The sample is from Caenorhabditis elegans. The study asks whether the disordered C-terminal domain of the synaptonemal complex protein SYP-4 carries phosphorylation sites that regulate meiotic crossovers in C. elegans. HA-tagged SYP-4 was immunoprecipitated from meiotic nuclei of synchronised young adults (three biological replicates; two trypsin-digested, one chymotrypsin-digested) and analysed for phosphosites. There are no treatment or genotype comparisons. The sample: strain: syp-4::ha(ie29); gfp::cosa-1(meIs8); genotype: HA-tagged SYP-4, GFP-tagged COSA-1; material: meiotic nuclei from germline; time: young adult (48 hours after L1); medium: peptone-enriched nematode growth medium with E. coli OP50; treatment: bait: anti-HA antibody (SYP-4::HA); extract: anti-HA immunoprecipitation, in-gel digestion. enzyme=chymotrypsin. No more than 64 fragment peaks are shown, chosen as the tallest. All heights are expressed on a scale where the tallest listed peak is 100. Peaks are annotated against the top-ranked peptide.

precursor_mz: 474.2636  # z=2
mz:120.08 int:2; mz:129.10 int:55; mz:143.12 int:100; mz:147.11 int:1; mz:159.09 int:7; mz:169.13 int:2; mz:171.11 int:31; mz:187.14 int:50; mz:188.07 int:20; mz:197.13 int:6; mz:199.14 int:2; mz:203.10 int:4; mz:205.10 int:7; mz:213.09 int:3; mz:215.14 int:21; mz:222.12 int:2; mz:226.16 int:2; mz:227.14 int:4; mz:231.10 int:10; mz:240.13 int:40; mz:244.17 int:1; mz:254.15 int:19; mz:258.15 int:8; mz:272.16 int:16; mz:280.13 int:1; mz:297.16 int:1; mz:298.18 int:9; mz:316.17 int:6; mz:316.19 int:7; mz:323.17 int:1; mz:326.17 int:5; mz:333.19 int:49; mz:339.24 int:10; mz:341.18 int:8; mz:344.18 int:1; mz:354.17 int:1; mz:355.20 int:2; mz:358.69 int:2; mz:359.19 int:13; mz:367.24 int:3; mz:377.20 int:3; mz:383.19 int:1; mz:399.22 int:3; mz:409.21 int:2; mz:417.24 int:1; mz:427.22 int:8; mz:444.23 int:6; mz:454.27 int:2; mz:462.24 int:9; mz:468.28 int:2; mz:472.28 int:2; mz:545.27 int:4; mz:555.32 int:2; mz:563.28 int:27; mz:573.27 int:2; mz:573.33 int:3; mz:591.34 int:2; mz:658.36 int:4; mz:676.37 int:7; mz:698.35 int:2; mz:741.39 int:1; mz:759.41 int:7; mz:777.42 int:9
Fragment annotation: 143.12: a(2)+, 159.09: imm(W), 171.11: b(2)+, 187.14: int. IT-CO, 197.13: int. IT-H2O, 203.10: int. TE-CO, 205.10: y(1)+, 213.09: int. TE-H2O, 215.14: int. IT, 231.10: int. TE, 240.13: int. EK-H2O, 244.17: a(3)+, 254.15: b(3)-H2O+, 258.15: int. EK, 272.16: b(3)+, 298.18: int. TLT-H2O, 316.17: y(2)-NH3+, 316.19: int. TLT, 326.17: int. LTE-H2O, 333.19: y(2)+, 341.18: int. TEK-H2O, 344.18: int. LTE, 359.19: int. TEK, 367.24: b(4)-H2O+, 444.23: y(3)-H2O+, 462.24: y(3)+, 468.28: b(5)-H2O+, 472.28: int. LTEK, 545.27: y(4)-H2O+, 563.28: y(4)+, 658.36: y(5)-H2O+, 676.37: y(5)+, 759.41: y(6)-H2O+, 777.42: y(6)+
Plausible peptides:
#1 GITLTEKW	firm, 99%
Chemical formula: C44H70N10O13 | Calculated mass: 946.5124 Da | Mass error: +0.3 ppm | Share of listed intensity explained: 78% | Cleavages seen: 6 of 7 | Protein: Probable voltage-dependent anion-selective channel (vdac-1, Q21752) | Protein positions: 69-76 | Protein's organism: Caenorhabditis elegans | Stretches of unproven order: G1-I2